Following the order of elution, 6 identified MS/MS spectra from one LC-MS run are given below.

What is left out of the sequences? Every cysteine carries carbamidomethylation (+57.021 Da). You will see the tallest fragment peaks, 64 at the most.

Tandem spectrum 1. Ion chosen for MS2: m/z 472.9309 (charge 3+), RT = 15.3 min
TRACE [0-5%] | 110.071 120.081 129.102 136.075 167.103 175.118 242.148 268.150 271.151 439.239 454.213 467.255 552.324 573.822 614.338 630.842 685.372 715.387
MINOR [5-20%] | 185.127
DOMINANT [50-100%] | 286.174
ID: RNPALYASNVRR (confidence 0.99)
Mods: none; Mass error: -2.6 ppm; Protein match: Lysophosphatidylcholine acyltransferase 1 (LPCAT1, Q8NF37); Protein positions: 285-296; Residues whose order the peaks leave open: P3-A4, A7-R11
Assignments:
268.15	b5-NH3^2
136.08	immonium Y
552.32	b5
175.12	y1
467.26	prec-NH3^3
573.82	y10^2
630.84	y11^2
439.24	b4
614.34	y5-NH3
715.39	b6
685.37	y6-NH3
271.15	b2

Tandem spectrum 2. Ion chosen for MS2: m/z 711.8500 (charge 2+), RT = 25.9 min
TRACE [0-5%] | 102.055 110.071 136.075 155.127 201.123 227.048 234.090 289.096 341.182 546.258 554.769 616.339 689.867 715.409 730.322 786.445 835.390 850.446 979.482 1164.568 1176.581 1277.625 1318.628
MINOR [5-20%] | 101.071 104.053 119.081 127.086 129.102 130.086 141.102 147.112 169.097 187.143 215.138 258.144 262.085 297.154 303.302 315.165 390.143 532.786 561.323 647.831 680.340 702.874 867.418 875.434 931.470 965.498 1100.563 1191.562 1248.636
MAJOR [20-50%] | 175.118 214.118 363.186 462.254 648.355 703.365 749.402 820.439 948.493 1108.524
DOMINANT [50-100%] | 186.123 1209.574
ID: NVTCQATSVVSEK (confidence 0.99)
Mods: only the fixed ones; Mass error: +2.4 ppm; Protein match: DNA polymerase theta (POLQ, O75417); Protein positions: 1145-1157; Residues whose order the peaks leave open: N1-V2, S11-E12
Assignments:
186.12	a2
1209.57	y11
820.44	y8
214.12	b2
1108.52	y10
948.49	y9
363.19	y3
749.40	y7
462.25	y4
648.36	y6
129.10	y1-H2O
262.09	internal TC
931.47	y9-NH3
315.17	b3
147.11	y1
561.32	y5
390.14	internal TCQ
101.07	immonium Q
130.09	y1-NH3
258.14	y2-H2O
297.15	b3-H2O
1191.56	y11-H2O
102.06	immonium E
289.10	internal CQ
201.12	internal VT
554.77	y10^2
234.09	internal TC-CO
546.26	y10-NH3^2

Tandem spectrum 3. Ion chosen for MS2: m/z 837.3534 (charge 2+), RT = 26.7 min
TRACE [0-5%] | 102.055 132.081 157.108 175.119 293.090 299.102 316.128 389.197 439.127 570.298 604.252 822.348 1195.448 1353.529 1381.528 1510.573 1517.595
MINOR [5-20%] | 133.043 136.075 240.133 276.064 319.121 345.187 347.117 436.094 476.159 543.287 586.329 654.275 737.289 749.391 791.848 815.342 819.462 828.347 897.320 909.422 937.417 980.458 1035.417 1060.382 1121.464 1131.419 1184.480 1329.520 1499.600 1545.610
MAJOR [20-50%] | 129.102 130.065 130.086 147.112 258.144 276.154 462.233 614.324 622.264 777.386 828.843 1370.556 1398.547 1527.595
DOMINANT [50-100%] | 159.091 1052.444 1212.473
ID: RTSPTAYCDCWEK (confidence 0.99)
Mods: only the fixed ones; Mass error: -3.1 ppm; Protein match: E3 ubiquitin-protein ligase UBR5 (UBR5, O95071); Protein positions: 1225-1237; Residues whose order the peaks leave open: T2-S3, P4-T5
Assignments:
1052.44	b9
159.09	immonium W
1212.47	b10
777.39	b7
622.26	y4
147.11	y1
614.32	b6
258.14	y2-H2O
1398.55	b11
828.84	prec-NH3^2
1527.60	b12
1370.56	a11
129.10	y1-H2O
130.09	y1-NH3
276.15	y2
462.23	y3
828.35	prec-H2O^2
937.42	b8
1499.60	y12-H2O
749.39	a7
897.32	y6
133.04	immonium C(cam)
543.29	b5
345.19	b3
1035.42	b9-NH3
1060.38	y7
276.06	internal CD
586.33	a6
737.29	y5
1184.48	a10
136.08	immonium Y
436.09	internal CDC
319.12	internal CW-CO
909.42	a8
476.16	internal CWE
1329.52	y10
347.12	internal CW
1131.42	y8
316.13	internal WE
439.13	internal YCD
102.06	immonium E
1195.45	b10-NH3
389.20	b7^2
1381.53	b11-NH3
604.25	y4-H2O
1517.60	y12
1510.57	b12-NH3

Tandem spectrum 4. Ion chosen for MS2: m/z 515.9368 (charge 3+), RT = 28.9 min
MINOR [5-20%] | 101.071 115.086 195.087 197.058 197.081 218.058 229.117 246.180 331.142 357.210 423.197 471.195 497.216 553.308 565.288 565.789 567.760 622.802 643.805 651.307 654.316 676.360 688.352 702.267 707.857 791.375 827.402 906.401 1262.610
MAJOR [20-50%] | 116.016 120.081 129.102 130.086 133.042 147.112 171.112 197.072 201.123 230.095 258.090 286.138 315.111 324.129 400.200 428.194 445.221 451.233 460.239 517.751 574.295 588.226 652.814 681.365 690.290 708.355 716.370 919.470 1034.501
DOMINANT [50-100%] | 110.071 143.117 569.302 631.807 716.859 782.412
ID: IGIDIDHTQSYRK (confidence 0.99)
Mods: none; Mass error: -4.0 ppm; Protein match: Msx2-interacting protein (SPEN, Q96T58); Protein positions: 1159-1171; Residues whose order the peaks leave open: S10-R12
Assignments:
716.86	y12^2
631.81	y10^2
143.12	a2
782.41	y6
110.07	immonium H
286.14	internal GID
681.37	y5
460.24	y7^2
1034.50	y8
919.47	y7
574.30	y9^2
129.10	y1-H2O
171.11	b2
451.23	y7-H2O^2
517.75	y8^2
201.12	internal ID-CO
147.11	y1
130.09	y1-NH3
708.36	y12-H2O^2+i
707.86	y12-H2O^2
622.80	y10-H2O^2
688.35	y11^2
229.12	internal ID
101.07	immonium Q
553.31	y4
565.79	y9-H2O^2+i
1262.61	y10
565.29	y9-H2O^2

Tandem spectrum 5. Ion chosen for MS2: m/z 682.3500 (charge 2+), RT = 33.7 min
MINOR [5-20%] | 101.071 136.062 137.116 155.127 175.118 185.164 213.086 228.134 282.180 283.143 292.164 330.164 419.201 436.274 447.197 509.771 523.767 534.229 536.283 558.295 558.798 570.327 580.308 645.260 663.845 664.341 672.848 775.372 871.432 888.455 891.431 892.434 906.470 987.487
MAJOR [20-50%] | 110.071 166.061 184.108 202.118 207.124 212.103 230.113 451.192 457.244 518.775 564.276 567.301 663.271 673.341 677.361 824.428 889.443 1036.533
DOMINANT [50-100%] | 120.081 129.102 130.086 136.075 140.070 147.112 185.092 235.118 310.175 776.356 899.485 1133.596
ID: QTPHSEIIFYK with an M+1 precursor (confidence 0.90)
Mods: none; Protein match: Set1/Ash2 histone methyltransferase complex subunit ASH2 (ASH2L, Q9UBL3); Protein positions: 535-545; Residues whose order the peaks leave open: Q1-T2, S5-I7
Assignments:
136.08	immonium Y
147.11	y1
120.08	immonium F
235.12	internal PH
310.18	y2
129.10	y1-H2O
899.49	y7
1133.60	y9
130.09	y1-NH3
776.36	b7-NH3
518.78	y8^2
677.36	internal PHSEII
567.30	y9^2
457.24	y3
212.10	b2-H2O
110.07	immonium H
889.44	b8-NH3
564.28	internal PHSEI
663.27	b6-NH3
202.12	a2
207.12	internal PH-CO
451.19	internal PHSE
673.34	prec-NH3^2
230.11	b2
509.77	y8-H2O^2
570.33	y4
888.46	b8-H2O
775.37	b7-H2O
447.20	b4-NH3
558.80	y9-H2O^2+i
213.09	b2-NH3
558.30	y9-H2O^2
101.07	a1
292.16	y2-H2O
672.85	prec-H2O^2
534.23	b5-NH3
330.16	internal SEI
906.47	b8

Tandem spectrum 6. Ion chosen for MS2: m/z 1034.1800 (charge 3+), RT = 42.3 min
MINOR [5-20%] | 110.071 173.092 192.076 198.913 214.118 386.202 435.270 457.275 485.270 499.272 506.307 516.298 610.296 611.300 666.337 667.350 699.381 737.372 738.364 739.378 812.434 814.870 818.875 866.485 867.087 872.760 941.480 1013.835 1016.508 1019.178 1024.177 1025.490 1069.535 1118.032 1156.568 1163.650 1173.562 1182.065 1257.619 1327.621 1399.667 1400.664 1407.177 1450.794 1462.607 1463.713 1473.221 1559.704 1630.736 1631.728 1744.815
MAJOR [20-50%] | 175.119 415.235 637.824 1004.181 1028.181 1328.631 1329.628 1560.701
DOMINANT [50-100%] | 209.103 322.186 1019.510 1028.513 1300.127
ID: TAVNVPRQPTVTSVCSETSQELAEGQRR (confidence 0.90)
Mods: only the fixed ones; Mass error: -6.0 ppm; Protein match: PDZ and LIM domain protein 5 (PDLIM5, Q96HC4); Protein positions: 199-226; Residues whose order the peaks leave open: T1-A2, V3-N4, P6-R7, P9-V11, T12-V14, C15-E17, T18-E21, L22-E24, G25-R27
Assignments:
1028.51	prec-NH3^3
1300.13	y23-NH3^2
1028.18	prec-H2O^3
415.24	y7^2
637.82	y11^2
175.12	y1
1118.03	y20^2
386.20	b4
516.30	y4
485.27	b5
173.09	b2
866.49	b8
941.48	y8-NH3
1463.71	b27^2
499.27	y4-NH3
1163.65	b11
1257.62	y11-NH3
812.43	y7-NH3
1450.79	b14
1156.57	y10-NH3
1182.07	y21^2
1069.54	y9-NH3
457.28	a5

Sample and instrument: This sample is of Homo sapiens origin. Conditions of this sample: strain: HEK293; material: cells; extract: total proteome; method: SILAC labelling; fraction: 03. The proteins underwent trypsin digestion. Fragmented by HCD.